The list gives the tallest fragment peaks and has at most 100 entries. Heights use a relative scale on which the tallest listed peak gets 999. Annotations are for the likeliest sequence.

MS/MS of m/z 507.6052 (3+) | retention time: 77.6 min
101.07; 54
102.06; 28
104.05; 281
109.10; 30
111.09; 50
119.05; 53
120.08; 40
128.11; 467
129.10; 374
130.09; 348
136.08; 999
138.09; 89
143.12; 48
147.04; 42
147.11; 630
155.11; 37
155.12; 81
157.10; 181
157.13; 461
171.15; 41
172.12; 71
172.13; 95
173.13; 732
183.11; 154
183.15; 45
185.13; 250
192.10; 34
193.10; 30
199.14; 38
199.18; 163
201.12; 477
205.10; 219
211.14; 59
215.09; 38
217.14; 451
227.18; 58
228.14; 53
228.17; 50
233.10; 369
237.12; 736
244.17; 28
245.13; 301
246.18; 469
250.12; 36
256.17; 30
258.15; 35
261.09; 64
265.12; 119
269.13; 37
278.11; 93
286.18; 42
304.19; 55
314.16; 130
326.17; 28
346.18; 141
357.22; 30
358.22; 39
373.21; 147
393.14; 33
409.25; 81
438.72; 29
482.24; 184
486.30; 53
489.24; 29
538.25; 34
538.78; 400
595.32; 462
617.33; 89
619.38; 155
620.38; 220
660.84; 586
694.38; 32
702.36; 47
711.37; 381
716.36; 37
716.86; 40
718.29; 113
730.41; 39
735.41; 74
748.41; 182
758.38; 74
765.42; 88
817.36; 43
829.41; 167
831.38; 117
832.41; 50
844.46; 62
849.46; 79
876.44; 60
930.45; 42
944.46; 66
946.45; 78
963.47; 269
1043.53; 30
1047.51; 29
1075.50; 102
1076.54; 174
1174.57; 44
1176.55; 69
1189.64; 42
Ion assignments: y1 (147.11) | y2 (246.18) | y7 (876.44) | y7²⁺ (438.72) | y8 (963.47) | y8²⁺ (482.24) | y9²⁺ (538.78) | y10 (1189.64) | y10²⁺ (595.32) | y11²⁺ (660.84) | y12²⁺ (711.37) | b2 (201.12) | y1-H2O (129.10) | y1-NH3 (130.09) | y2-H2O (228.17) | y3-H2O (357.22) | y8-NH3 (946.45) | y12-H2O²⁺ (702.36) | b2-H2O (183.11) | b3-H2O (314.16) | a2 (173.13) | int. ISG (258.15) | int. TML (346.18) | int. MLI (358.22) | immonium Q (101.07) | immonium E (102.06) | immonium M (104.05)
Top candidate: VTMLISGRC[Carbamidomethyl]QEVK (prob. 0.99)
Modifications: carbamidomethylation on C9 | Formula: C63H113N19O20S2 | Intensity explained: 43% | Bonds covered: 8 of 12 | Source protein: Lipocalin-1 (LCN1, P31025) | Protein positions: 71-83 | Taxon: Homo sapiens | Residues whose order the peaks leave open: G7-E11

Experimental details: The material is from Homo sapiens. Conditions of this sample: material: colorectal tissue, microdissected cells (FFPE); clinical group: cancer. The digest was prepared with trypsin. The experiment used HCD for fragmentation.